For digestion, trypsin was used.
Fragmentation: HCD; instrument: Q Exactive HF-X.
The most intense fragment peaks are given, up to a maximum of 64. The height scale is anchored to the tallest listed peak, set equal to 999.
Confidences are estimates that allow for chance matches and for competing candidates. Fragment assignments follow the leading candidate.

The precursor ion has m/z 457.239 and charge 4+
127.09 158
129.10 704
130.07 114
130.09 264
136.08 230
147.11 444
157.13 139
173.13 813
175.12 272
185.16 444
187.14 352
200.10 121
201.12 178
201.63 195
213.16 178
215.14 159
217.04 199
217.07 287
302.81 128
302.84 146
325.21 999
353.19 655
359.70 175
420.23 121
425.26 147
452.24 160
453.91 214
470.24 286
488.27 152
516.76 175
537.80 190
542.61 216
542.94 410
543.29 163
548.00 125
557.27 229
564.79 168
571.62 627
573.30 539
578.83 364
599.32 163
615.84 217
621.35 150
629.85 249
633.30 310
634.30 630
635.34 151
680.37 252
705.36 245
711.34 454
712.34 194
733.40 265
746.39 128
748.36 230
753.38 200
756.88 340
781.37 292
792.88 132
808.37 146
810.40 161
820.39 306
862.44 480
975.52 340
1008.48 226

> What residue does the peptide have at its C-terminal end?
It is lysine (K).

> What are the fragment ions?
147.11 y1 +K | 420.23 y3 +WS | 705.36 y5 +ER | 353.19 y5++ | 820.39 y6 +D | 756.88 y11++ | 542.61 y12+++ +L | 571.62 y13+++ +S | 201.12 b2 +LS | 129.10 y1-H2O | 130.09 y1-NH3 | 748.36 y11-NH3++ | 173.13 a2 | 542.94 y12+++ isotope

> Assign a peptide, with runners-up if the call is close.
LSLNRQFFDERWSK
How sure: 99%

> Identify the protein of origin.
Cytoplasmic dynein 1 intermediate chain 2 (Dync1i2, O88487), residues 239 to 252.